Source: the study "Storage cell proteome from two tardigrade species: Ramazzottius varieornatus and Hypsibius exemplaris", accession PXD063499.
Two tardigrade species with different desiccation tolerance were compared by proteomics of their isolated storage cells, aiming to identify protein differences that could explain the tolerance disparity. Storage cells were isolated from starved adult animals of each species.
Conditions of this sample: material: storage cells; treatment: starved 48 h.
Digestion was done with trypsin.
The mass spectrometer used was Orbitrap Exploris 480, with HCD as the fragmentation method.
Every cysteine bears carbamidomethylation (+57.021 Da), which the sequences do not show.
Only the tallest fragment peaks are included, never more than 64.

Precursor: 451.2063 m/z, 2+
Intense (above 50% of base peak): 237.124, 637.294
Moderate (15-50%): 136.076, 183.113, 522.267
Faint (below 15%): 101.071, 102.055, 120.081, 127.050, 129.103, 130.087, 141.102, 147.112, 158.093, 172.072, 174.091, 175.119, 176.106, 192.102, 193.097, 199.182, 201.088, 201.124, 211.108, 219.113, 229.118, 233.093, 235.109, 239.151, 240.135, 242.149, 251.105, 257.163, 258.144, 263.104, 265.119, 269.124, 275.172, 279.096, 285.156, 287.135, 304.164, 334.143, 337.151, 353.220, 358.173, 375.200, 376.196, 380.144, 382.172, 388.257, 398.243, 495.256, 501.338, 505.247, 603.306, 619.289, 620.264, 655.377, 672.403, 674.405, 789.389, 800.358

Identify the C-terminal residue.
Arginine, i.e. R.

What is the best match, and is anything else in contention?
TYDFAER 99%

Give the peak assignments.
mz,ion
175.12,y1
304.16,y2
375.20,y3
522.27,y4
637.29,y5
800.36,y6
265.12,b2
380.14,b3
158.09,y1-17
287.14,y2-17
358.17,y3-17
619.29,y5-18
620.26,y5-17
237.12,a2
201.09,int(AE)
219.11,int(FA)
235.11,int(DF-28)
251.11,int(YD-28)
263.10,int(DF)
279.10,int(YD)
334.14,int(DFA)
102.06,E immonium
120.08,F immonium
136.08,Y immonium

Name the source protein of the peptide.
Large ribosomal subunit protein uL2 (BV898_04799, A0A1W0X1H9, Hypsibius exemplaris), residues 31 to 37.

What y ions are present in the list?
y1, y2, y3, y4, y5 and y6.

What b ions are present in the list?
b2 and b3.